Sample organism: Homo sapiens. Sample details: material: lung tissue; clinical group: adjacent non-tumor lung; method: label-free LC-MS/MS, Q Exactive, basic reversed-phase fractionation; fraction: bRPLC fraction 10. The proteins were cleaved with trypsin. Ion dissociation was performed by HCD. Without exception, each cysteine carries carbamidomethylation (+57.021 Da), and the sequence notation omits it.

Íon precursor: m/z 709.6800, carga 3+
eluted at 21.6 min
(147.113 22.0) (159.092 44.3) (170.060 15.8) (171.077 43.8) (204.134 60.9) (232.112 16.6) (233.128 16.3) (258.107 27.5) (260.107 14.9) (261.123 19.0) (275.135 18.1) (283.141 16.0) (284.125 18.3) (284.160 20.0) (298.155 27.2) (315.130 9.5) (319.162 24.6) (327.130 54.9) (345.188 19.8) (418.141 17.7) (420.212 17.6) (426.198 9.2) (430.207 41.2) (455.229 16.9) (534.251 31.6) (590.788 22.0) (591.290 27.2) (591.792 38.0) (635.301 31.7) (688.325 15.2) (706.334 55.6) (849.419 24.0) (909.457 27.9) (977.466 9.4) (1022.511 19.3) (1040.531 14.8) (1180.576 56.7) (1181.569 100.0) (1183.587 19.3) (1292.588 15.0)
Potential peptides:
1. KWDPYKQGFGN(deam)VATNTDGK, more likely than not
2. KWDPYKQGFGNVATNTDGK isolated at M+1, less likely
3. KWDPYKQ(deam)GFGNVATNTDGK, less likely
From protein: Fibrinogen beta chain (FGB, P02675)
Taxon: Homo sapiens
Measured neutral mass: 2126.018 Da
Assignments for the leading candidate: 147.113 is y1 | 159.092 is imm W | 204.134 is y2 | 298.155 is b2-NH3 | 319.162 is y3 | 420.212 is y4 | 430.207 is b3 | 534.251 is y5 | 635.301 is y6 | 688.325 is y7-H2O | 706.334 is y7 | 849.419 is y16²⁺ | 977.466 is y10 | 1292.588 is y13-NH3